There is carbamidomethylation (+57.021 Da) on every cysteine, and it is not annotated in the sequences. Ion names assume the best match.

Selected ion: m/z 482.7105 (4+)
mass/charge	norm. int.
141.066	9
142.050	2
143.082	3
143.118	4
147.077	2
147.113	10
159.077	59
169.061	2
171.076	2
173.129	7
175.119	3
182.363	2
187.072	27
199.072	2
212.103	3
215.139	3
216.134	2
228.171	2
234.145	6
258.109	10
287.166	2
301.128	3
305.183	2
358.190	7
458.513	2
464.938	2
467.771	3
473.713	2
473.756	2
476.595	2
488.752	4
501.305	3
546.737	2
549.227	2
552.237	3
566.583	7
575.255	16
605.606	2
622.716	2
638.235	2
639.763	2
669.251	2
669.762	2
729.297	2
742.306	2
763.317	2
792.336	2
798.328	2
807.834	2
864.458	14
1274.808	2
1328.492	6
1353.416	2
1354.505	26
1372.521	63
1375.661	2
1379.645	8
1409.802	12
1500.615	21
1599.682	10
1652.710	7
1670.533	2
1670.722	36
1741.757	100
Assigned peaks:
  147.11 y1 +K
  234.15 y2 +S
  305.18 y3 +A
  638.24 y11++
  1372.52 y12 +P
  1500.62 y13 +K
  1599.68 y14 +V
  1670.72 y15 +A
  1741.76 y16 +A
  187.07 b2 +DA
  258.11 b3 +A
  639.76 b12++
  216.13 y2-H2O
  1354.51 y12-H2O
  1652.71 y15-H2O
  169.06 b2-H2O
  159.08 a2
  143.08 internal AA
  228.17 internal VK
Candidate sequences:
  DAAAVKPTENNEEESASK plus a calcium ion in place of two protons (+37.947 Da), site not determined: fairly high, 90%
Protein's organism: Mus musculus

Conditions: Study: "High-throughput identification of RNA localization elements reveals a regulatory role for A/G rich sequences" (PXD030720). Taxon: Mus musculus. Sample details: material: RNA pull-down eluate from differentiated neuronal cell lysate; extract: desthiobiotinylated RNA affinity purification. For digestion, trypsin was used. Run on Q Exactive HF. Multiply charged fragments may be listed at their singly charged m/z, since the data were charge-deconvoluted.